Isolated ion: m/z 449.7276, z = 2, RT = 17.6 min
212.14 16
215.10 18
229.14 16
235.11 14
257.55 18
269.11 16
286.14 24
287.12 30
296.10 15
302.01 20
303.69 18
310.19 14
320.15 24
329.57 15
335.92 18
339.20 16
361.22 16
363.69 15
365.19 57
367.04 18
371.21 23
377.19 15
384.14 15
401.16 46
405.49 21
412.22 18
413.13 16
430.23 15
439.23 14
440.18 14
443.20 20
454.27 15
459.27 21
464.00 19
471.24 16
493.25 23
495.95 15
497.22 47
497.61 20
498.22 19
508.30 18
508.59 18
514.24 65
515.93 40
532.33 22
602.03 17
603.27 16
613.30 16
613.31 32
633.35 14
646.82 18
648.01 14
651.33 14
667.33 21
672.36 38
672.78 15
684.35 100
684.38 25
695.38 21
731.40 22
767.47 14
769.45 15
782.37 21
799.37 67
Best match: VDAVINHM (99%)
PTMs: none; Error: +3.1 ppm; Backbone bonds with an ion: 6 of 7; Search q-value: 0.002; Neutral mass: 897.441 Da; Order not fixed by the main ion series: H7-M8
What each peak is:
215.10,b2
286.14,b3
287.12,y2
365.19,int(INH)
384.14,y3-NH3
401.16,y3
514.24,y4
613.31,y5
667.33,y6-NH3
684.35,y6
799.37,y7

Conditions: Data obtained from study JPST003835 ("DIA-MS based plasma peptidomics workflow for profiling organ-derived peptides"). The sample comes from Mus musculus. The sample: material: pancreas; extract: endogenous peptide extract. Proteolytic digestion was not part of the sample preparation. Instrument used: timsTOF HT.